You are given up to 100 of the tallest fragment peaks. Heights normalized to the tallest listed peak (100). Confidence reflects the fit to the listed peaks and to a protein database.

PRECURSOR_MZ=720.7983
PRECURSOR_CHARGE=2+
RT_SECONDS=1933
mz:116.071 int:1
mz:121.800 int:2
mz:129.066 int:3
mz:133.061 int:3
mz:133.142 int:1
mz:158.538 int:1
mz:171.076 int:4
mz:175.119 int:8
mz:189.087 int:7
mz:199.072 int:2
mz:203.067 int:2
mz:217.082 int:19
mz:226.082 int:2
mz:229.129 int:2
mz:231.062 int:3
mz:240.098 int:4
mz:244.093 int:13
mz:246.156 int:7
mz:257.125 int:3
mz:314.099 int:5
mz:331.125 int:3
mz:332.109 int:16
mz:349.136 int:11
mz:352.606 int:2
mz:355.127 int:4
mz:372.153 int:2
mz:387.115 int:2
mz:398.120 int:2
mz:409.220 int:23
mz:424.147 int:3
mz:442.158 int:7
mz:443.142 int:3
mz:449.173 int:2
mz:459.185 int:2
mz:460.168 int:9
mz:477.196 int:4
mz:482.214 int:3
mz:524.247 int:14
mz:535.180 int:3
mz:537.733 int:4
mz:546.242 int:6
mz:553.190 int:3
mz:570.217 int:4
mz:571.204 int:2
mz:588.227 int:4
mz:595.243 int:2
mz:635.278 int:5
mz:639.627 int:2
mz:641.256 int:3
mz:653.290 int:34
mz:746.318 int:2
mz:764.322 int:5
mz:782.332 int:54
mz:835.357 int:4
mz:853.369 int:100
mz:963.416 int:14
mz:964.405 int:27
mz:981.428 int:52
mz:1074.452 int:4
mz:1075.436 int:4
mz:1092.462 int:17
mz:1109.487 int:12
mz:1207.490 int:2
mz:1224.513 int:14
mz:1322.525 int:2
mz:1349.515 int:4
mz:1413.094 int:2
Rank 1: TDDQQAEEDYAR (99%)
Chemical formula: C57H85N17O27
Error: +1.4 ppm
Explained intensity: 85%
Backbone bonds with an ion: 10 of 11
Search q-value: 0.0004
Fragment matches:
- 175.119: y1
- 246.156: y2
- 409.220: y3
- 524.247: y4
- 653.290: y5
- 782.332: y6
- 853.369: y7
- 981.428: y8
- 1109.487: y9
- 1224.513: y10
- 217.082: b2
- 332.109: b3
- 460.168: b4
- 588.227: b5
- 229.129: y2-NH3
- 635.278: y5-H2O
- 764.322: y6-H2O
- 835.357: y7-H2O
- 963.416: y8-H2O
- 964.405: y8-NH3
- 482.214: y8-H2O²⁺
- 1092.462: y9-NH3
- 546.242: y9-H2O²⁺
- 1207.490: y10-NH3
- 1322.525: y11-NH3
- 199.072: b2-H2O
- 314.099: b3-H2O
- 442.158: b4-H2O
- 443.142: b4-NH3
- 570.217: b5-H2O
- 571.204: b5-NH3
- 641.256: b6-H2O
- 189.087: a2
- 203.067: internal-DD-CO
- 231.062: internal-DD
- 244.093: internal-DQ
- 257.125: internal-QQ
- 372.153: internal-DQQ

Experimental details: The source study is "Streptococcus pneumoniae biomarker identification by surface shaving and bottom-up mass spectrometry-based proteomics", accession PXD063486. Sampled organism(s): Streptococcus pneumoniae. Experimental condition: strain: CCUG 17113; material: intact cells (surface-shaved peptides); medium: Columbia agar with 5% horse blood; time: 18 h (stationary phase); extract: trypsin surface shaving; method: Orbitrap Fusion Lumos, DDA. Digestion protease: trypsin.